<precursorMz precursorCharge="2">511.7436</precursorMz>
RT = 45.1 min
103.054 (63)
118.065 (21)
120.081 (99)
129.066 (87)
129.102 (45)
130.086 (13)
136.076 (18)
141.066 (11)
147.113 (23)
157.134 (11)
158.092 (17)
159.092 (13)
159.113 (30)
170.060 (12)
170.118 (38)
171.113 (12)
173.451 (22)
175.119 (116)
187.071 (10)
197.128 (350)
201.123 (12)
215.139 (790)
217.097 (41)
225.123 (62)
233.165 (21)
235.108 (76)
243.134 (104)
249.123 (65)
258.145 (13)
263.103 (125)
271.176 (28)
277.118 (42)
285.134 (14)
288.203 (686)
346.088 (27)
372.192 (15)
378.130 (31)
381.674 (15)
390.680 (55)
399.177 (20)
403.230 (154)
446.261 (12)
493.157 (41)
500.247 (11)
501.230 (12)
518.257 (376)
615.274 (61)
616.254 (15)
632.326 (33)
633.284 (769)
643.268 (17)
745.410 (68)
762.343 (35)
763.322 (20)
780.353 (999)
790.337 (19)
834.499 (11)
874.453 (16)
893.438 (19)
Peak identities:
- 120.081: Imm-F
- 158.092: y1-NH3
- 175.119: y1
- 215.139: a2
- 225.123: b2-H2O
- 235.108: int. FD-CO
- 243.134: b2
- 263.103: int. FD
- 271.176: y2-NH3
- 288.203: y2
- 346.088: int. DDD
- 372.192: b3-H2O
- 378.130: int. FDD
- 381.674: y6-H2O^2
- 390.680: y6^2
- 403.230: y3
- 493.157: int. FDDD
- 500.247: y4-H2O
- 501.230: y4-NH3
- 518.257: y4
- 615.274: y5-H2O
- 616.254: y5-NH3
- 633.284: y5
- 762.343: y6-H2O
- 763.322: y6-NH3
- 780.353: y6
- 893.438: y7
Likeliest peptide: EIFDDDLR [near certain]
Elemental formula: C44H67N11O17
Precursor error: +1.0 ppm
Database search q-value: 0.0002
Precursor neutral mass: 1021.473 Da
Stretches of unproven order: none
Likely also present: FELGEGLEK (2+, m/z 511.26): y1 147.113, b2 277.118, y4 446.261, y6 632.326, y7 745.410, y8 874.453

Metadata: Organisms in this study: Sulfurospirillum multivorans and Sulfurospirillum cavolei NBRC 109482. Experimental condition: material: cells; extract: crude extract, short SDS gel cleanup. Proteins were digested with trypsin. Instrument used: Orbitrap Fusion. Fragmentation used: HCD.